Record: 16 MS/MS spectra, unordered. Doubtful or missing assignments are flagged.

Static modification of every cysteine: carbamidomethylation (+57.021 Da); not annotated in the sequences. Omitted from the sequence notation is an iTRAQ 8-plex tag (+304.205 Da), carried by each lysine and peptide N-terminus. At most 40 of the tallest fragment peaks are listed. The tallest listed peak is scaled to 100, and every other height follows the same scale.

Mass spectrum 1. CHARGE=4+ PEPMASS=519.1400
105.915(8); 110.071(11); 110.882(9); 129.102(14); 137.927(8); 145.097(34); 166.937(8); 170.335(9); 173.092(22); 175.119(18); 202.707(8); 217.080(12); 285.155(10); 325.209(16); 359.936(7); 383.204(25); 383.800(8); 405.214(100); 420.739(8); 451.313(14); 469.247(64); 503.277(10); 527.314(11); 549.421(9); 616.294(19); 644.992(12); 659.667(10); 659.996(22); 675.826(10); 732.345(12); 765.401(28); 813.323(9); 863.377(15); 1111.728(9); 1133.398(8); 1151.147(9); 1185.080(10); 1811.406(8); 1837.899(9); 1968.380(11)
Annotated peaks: none
Potential peptides: not identified

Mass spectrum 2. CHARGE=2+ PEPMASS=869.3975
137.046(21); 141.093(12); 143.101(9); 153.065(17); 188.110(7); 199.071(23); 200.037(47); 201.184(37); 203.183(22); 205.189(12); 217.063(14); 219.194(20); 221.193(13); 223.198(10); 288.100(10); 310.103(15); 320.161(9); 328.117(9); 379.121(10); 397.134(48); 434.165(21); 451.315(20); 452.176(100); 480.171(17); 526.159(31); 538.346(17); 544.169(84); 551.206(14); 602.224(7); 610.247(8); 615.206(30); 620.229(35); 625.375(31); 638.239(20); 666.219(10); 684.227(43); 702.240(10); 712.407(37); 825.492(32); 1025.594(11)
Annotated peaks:
451.315,y1
538.346,y2
625.375,y3
712.407,y4
Potential peptides:
1. S[Phospho]AS[Phospho]TNTSSSK: 20%
2. S[Phospho]AST[Phospho]NTSSSK: 10%
3. SAS[Phospho]T[Phospho]NTSSSK: 10%
Positional isomers that this scan does not fully resolve.

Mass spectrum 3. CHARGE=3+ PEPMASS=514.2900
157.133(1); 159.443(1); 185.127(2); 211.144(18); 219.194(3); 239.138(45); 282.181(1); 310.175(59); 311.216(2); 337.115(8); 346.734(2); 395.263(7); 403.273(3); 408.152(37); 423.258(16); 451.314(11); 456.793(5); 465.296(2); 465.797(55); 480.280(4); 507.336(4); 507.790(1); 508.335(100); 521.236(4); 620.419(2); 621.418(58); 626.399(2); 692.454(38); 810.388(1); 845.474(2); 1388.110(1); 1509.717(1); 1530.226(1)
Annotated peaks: none
Potential peptides: no confident match

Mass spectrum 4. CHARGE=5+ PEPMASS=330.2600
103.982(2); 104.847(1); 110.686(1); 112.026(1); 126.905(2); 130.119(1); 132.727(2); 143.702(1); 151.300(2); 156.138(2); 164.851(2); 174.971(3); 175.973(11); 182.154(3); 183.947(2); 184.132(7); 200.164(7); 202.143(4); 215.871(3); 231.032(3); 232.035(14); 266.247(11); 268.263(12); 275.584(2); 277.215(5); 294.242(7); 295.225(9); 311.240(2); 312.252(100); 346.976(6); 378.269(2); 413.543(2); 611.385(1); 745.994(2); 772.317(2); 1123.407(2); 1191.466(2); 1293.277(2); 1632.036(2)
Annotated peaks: none
Potential peptides: no confident match

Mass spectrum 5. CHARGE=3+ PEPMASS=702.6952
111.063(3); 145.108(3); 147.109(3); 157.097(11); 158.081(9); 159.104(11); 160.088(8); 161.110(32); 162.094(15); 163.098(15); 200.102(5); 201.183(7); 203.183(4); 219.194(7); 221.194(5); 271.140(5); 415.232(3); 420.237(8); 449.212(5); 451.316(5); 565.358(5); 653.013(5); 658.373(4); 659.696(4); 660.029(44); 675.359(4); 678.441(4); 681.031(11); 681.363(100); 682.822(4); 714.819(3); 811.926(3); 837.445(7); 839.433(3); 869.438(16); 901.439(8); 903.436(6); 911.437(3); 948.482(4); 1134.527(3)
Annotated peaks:
451.316,y1
565.358,y2
678.441,y3
420.237,b1
714.819,b9^2
681.363,precursor-CH4SO^3
Potential peptides:
1. DM[Oxidation]TREEM[Oxidation]QALNK: 70%

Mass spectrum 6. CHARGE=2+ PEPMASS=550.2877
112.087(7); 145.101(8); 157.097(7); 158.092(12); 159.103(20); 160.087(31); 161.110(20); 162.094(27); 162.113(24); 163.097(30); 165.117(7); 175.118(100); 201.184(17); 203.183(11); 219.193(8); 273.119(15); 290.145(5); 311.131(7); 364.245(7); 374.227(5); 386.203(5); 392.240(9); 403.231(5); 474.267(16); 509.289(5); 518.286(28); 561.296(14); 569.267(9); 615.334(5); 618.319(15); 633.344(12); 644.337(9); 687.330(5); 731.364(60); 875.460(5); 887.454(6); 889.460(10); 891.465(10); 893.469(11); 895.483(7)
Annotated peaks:
175.118,y1
290.145,y2
403.231,y3
474.267,y4
561.296,y5
392.240,b1
158.092,y1-NH3
273.119,y2-NH3
386.203,y3-NH3
644.337,y6-CH4SO
633.344,b4-CH4SO
364.245,a1
518.286,precursor-CH4SO^2
112.087,imm R-NH3
Potential peptides:
1. SM[Oxidation]SAIDR: 98%

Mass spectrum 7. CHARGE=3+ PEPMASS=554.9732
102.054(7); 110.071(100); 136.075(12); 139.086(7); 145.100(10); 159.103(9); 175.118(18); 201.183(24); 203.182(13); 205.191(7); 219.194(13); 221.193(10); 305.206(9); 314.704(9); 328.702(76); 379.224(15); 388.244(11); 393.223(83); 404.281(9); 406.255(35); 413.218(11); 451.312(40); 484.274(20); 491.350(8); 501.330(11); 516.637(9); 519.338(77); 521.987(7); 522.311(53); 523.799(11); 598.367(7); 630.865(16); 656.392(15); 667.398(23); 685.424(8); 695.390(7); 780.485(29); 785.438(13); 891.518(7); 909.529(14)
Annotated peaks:
451.312,y1
406.255,b1
519.338,b2
656.392,b3
328.702,b3^2
785.438,b4
393.223,b4^2
667.398,y3-H3PO4
780.485,y4-H3PO4
909.529,y5-H3PO4
523.799,y6-H3PO4^2
501.330,b2-H2O
484.274,b6-H3PO4^2
491.350,a2
522.311,precursor-H3PO4^3
102.054,imm E
110.071,imm H
Potential peptides:
1. TIHEIS[Phospho]FK: 98%

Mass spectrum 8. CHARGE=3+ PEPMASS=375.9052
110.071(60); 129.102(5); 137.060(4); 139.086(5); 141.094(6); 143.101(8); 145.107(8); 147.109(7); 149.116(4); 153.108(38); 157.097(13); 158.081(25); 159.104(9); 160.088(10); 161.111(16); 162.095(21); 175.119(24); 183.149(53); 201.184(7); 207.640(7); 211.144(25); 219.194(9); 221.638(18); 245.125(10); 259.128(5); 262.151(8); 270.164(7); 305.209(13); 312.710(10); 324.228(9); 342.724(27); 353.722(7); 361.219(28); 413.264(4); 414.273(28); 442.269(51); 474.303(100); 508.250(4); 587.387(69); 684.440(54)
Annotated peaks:
175.119,y1
262.151,y2
361.219,y3
474.303,y4
587.387,y5
684.440,y6
342.724,y6^2
442.269,b1
221.638,b1^2
270.164,b2^2
245.125,y2-NH3
414.273,a1
183.149,int PL-CO
211.144,int PL
324.228,int PLL
110.071,imm H
Potential peptides:
1. HPLLVSR: 95%

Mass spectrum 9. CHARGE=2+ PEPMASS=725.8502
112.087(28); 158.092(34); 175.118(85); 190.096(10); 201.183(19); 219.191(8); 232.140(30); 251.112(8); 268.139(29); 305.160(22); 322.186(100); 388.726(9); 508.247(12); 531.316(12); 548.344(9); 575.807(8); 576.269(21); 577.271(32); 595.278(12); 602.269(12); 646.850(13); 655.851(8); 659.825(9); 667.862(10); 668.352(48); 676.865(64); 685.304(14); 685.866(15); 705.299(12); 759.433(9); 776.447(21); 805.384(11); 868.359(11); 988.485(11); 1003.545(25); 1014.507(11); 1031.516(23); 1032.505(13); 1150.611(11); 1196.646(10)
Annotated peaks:
175.118,y1
322.186,y2
508.247,y4
548.344,b2
776.447,b4
388.726,b4^2
158.092,y1-NH3
305.160,y2-NH3
577.271,y5-H3PO4
805.384,y7-H3PO4
531.316,b2-NH3
759.433,b4-NH3
1031.516,b7-H3PO4
676.865,precursor-H3PO4^2
112.087,imm R-NH3
Potential peptides:
1. SRLDS[Phospho]GEFR: 85%

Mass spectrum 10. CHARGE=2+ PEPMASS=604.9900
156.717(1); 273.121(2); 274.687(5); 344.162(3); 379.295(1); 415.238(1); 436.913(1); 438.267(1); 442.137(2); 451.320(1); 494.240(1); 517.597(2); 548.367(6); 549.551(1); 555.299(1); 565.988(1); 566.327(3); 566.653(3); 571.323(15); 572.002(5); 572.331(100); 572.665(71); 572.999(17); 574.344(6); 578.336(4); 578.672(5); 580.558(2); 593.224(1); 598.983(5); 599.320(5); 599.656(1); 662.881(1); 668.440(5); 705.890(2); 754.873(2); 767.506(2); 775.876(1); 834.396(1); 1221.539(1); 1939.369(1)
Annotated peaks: none
Potential peptides: none found

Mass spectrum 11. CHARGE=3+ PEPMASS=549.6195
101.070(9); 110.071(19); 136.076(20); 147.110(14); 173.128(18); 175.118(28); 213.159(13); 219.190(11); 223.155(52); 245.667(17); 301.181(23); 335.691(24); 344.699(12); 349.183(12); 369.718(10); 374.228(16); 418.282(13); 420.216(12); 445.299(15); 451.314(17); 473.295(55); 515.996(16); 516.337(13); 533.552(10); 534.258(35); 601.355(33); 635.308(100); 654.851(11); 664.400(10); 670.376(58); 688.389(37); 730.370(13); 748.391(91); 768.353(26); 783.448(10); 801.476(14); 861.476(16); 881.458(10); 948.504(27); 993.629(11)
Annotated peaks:
175.118,y1
349.183,y3
420.216,y4
534.258,y5
635.308,y6
748.391,y7
861.476,y8
948.504,y9
473.295,b2-H3PO4
601.355,b3-H3PO4
688.389,b4-H3PO4
768.353,b4-H2O
801.476,b5-H3PO4
101.070,imm Q
Potential peptides:
1. S[Phospho]VQSILTNASSR: 99%

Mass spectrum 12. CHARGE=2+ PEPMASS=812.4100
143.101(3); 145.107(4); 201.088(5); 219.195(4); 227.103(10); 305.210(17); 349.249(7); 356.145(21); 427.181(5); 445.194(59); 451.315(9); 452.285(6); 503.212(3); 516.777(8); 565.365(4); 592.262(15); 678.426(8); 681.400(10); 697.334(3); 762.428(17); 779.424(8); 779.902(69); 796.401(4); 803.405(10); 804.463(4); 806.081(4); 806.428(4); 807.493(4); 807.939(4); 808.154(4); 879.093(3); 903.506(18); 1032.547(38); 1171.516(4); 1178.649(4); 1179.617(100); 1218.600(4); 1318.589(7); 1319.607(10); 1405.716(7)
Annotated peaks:
445.194,y4
592.262,y5
903.506,b6
1032.547,b7
1179.617,b8
1405.716,b10
201.088,y2-H2O
427.181,y4-H2O
803.405,precursor-H2O^2
227.103,int PE
356.145,int PEE
503.212,int EFPE
305.210,tag ion
Potential peptides:
1. VGEDVVEFPEEA: 75%

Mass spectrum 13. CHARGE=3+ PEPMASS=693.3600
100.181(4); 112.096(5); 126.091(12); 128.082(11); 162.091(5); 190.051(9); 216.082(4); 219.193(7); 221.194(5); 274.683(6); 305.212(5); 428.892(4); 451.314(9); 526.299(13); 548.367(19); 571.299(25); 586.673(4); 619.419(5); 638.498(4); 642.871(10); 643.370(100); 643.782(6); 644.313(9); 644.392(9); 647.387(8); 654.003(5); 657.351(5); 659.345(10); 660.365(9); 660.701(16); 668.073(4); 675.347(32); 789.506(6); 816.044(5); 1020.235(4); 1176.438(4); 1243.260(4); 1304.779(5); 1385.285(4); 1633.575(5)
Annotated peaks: none
Potential peptides: unknown

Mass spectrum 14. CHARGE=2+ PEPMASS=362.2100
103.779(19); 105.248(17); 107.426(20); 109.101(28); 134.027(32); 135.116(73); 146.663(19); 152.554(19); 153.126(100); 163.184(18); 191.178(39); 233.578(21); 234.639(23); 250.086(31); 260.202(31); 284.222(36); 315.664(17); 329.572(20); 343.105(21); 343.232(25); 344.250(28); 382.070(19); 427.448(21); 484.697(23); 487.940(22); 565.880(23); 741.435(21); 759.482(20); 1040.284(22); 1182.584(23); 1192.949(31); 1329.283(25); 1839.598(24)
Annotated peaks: none
Potential peptides: not identified

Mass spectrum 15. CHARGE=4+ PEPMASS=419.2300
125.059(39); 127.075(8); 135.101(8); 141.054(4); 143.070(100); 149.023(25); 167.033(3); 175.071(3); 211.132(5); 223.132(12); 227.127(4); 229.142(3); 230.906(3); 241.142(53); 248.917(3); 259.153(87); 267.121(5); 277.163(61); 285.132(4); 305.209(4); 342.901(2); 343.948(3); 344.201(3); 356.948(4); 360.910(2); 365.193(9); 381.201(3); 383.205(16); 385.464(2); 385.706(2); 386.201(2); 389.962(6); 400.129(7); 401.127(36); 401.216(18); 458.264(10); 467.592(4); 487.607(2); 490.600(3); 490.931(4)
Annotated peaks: none
Potential peptides: none found

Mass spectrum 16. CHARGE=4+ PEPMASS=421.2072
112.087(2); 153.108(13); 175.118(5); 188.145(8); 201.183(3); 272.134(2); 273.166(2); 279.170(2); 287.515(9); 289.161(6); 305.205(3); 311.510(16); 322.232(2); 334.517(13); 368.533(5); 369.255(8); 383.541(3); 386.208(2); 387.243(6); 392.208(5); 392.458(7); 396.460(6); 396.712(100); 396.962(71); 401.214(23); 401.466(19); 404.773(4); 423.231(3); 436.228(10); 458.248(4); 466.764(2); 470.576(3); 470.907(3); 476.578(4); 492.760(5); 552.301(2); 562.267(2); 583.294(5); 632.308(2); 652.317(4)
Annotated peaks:
175.118,y1
289.161,y2
436.228,y3
583.294,y4
273.166,b4^3
466.764,b5^2
311.510,b5^3
272.134,y2-NH3
652.317,y5-H3PO4
562.267,y9-H3PO4^2
458.248,b5-NH3^2
396.712,precursor-H3PO4^4
112.087,imm R-NH3
396.962,precursor-H3PO4^4 iso1
Potential peptides:
1. RAERDS[Phospho]FFNR: 95%

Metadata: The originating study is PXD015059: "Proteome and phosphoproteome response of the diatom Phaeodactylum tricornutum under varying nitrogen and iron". The sample was taken from Phaeodactylum tricornutum. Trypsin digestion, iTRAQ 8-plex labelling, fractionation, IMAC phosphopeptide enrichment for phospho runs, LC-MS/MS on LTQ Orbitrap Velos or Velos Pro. The sample was digested using trypsin. Spectra from LTQ Orbitrap Velos.